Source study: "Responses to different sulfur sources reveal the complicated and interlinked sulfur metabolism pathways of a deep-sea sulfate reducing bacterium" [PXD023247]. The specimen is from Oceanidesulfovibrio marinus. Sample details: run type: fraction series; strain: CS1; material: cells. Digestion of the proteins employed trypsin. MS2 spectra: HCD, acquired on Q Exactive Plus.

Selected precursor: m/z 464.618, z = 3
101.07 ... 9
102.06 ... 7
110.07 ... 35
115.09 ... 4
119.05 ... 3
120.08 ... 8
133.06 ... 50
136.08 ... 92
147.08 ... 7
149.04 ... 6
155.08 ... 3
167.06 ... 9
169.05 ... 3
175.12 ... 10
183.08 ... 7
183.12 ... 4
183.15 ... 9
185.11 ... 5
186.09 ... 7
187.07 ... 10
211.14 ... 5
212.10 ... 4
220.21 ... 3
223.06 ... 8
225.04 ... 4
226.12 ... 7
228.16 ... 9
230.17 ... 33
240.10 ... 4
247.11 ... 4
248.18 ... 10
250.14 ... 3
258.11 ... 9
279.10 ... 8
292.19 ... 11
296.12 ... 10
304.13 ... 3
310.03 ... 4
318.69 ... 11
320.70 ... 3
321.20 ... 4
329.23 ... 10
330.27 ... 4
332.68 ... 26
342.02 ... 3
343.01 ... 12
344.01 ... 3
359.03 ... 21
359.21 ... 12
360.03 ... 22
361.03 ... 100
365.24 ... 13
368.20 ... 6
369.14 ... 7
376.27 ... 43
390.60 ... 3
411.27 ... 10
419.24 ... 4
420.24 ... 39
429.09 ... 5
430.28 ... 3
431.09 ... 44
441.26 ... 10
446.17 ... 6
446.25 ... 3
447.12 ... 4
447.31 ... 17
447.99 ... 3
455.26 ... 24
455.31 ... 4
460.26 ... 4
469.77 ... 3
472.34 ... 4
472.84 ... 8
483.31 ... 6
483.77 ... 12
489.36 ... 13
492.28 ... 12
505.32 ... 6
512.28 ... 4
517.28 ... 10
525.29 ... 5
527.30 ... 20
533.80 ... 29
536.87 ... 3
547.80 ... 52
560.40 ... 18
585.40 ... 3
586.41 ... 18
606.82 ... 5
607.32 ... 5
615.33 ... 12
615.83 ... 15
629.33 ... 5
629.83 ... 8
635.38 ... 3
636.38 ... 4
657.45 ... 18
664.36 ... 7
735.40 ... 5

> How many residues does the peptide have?
Length: 9 residues.

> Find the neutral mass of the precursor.
1390.832 Da; that is (m/z − 1.00728) times 3.

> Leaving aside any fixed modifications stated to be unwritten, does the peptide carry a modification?
Reportable modification: yes; a TMT 6/10/11-plex tag on the N-terminus and a TMT 6/10/11-plex tag on K9.

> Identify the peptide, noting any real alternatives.
(tmt)-EPAHAPLAK(tmt)
Chance of being right: 99%
Runners-up: none

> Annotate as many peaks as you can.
{"102.06": "Imm-E", "110.07": "Imm-H", "230.17": "intact tag", "329.23": "y4++", "332.68": "b4++", "359.21": "b1", "368.20": "b5++", "376.27": "y1", "430.28": "y2-NH3", "447.31": "y2", "527.30": "b3", "560.40": "y3", "657.45": "y4", "664.36": "b4", "735.40": "b5"}

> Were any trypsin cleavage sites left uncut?
Missed sites: 0.

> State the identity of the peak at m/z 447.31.
The peak at m/z 447.31 comes from y2, that is, the last 2 residues (AK), charge 1+.

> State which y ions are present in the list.
y1, y2, y3 and y4.